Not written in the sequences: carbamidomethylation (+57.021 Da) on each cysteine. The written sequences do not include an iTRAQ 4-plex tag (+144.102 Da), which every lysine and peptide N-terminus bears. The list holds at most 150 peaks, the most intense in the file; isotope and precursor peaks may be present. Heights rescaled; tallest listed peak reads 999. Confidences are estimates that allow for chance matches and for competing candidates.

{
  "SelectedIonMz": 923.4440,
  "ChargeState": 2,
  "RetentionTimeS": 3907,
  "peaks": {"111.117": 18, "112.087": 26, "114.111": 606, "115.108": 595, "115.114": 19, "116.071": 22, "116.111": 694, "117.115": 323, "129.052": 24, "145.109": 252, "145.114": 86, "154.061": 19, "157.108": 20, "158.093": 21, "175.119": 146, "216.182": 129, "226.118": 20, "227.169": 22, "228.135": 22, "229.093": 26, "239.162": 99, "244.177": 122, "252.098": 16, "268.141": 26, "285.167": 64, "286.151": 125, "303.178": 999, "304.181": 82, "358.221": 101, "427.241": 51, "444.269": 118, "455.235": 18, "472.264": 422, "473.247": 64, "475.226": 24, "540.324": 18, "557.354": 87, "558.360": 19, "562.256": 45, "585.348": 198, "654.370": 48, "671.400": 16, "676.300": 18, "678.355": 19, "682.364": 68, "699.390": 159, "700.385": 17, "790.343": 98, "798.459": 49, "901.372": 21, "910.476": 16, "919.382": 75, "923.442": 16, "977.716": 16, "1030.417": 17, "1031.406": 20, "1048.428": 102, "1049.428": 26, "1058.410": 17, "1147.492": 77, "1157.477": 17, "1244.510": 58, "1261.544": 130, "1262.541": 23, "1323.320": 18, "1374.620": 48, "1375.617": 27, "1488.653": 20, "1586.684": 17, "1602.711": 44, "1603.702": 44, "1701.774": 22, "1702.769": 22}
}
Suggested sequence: VNNLNVEENNSGDQR (confidence 0.99)
Elemental formula: C70[13C]3H120N25[15N]O30 | Calculated monoisotopic mass: 1844.8735 Da | Bond coverage: 13 of 14 | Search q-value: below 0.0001 | Organism: Mus musculus | Precursor neutral mass: 1844.873 Da | Order not shown by the fragments: G12-D13
Annotated peaks:
- 303.178: y2
- 116.111: reporter
- 114.111: reporter
- 115.108: reporter
- 472.264: b3
- 117.115: reporter
- 145.109: whole tag
- 585.348: b4
- 699.390: b5
- 175.119: y1
- 1261.544: y11
- 216.182: a1
- 286.151: y2-NH3
- 244.177: b1
- 444.269: a3
- 1048.428: y9
- 358.221: b2
- 790.343: y7
- 557.354: a4
- 304.181: y2 iso1
- 1147.492: y10
- 919.382: y8
- 682.364: b5-NH3
- 285.167: y2-H2O
- 1244.510: y11-NH3
- 798.459: b6
- 1374.620: y12
- 562.256: y5
- 1603.702: y14 iso1
- 1602.711: y14
- 1375.617: y12 iso1
- 112.087: immonium R-NH3
- 229.093: int NN
- 1049.428: y9 iso1
- 475.226: y4
- 1262.541: y11 iso1
- 228.135: int NL
- 901.372: y8-H2O
- 158.093: y1-NH3
- 1031.406: y9-NH3
- 1488.653: y13
- 157.108: y1-H2O
- 115.114: reporter
- 558.360: a4 iso1
- 455.235: b3-NH3
- 676.300: y6
- 1030.417: y9-H2O
- 923.442: precursor++
- 910.476: b7-NH3

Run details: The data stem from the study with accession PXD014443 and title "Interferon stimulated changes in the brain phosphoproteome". Derived from Mus musculus. Urea/thiourea lysis, reduction/alkylation, trypsin digestion, 4-plex iTRAQ labelling, phosphopeptide enrichment into single, multi and non-phosphorylated pools, offline HILIC fractionation (10 fractions), DDA on Q Exactive Plus. Proteins were subjected to digestion with trypsin.